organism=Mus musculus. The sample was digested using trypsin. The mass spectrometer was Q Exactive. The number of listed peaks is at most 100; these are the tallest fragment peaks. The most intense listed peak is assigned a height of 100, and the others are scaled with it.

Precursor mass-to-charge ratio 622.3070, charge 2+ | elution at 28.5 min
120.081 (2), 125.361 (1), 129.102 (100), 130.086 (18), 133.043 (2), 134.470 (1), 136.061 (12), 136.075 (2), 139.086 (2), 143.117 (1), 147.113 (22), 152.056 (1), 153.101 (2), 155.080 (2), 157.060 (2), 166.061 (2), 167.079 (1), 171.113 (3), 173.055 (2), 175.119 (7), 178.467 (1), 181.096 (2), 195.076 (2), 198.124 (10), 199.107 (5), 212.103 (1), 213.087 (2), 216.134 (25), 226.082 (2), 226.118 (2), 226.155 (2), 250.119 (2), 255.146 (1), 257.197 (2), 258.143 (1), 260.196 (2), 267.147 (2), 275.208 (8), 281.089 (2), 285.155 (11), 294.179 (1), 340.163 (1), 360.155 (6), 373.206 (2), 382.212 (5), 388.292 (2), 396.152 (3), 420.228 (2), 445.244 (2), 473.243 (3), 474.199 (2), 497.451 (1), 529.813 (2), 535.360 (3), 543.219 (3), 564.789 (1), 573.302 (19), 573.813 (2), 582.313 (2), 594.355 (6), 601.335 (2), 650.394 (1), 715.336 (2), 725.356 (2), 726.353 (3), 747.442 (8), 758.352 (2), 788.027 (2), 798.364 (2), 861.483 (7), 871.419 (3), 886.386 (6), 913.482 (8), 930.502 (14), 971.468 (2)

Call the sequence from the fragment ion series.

For the precursor at m/z 622.3070 in charge state 2+, the neutral mass is 1242.599 Da.

We read the y series from the C-terminus, starting from water plus a proton (19.018):
y1 147.113: +128.095 = K
y2 275.208: +128.095 = K
y3 388.292: +113.084 = L/I
y4 535.360: +147.068 = F
y5 650.394: +115.034 = D
y6 747.442: +97.048 = P
y7 861.483: +114.041 = N
From the end of the y ladder to the whole peptide (MH+): 382.12 = an unread stretch

That gives [382.12 Da]NPDFLKK; these steps do not settle the rest. L = Leu or Ile.

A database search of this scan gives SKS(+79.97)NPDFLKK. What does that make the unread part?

SKS(+79.97) accounts for the 382.12 gap (calc. 382.125).
Peptide mass: 1242.601 Da (calculated).

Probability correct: 0.98
Assigned peaks: y1 = 147.113 | y2 = 275.208 | y3 = 388.292 | y4 = 535.360 | y5 = 650.394 | y6 = 747.442 | y7 = 861.483 | b2 = 216.134 | y1-H2O = 129.102 | y1-NH3 = 130.086 | y2-H2O = 257.197 | y8-H3PO4 = 930.502 | b2-H2O = 198.124 | b2-NH3 = 199.107 | b3-H3PO4 = 285.155 | b7-H3PO4 = 758.352 | PDF internal = 360.155 | PDFL internal = 473.243 | NPDF internal = 474.199 | PDFLK internal = 601.335 | imm. F = 120.081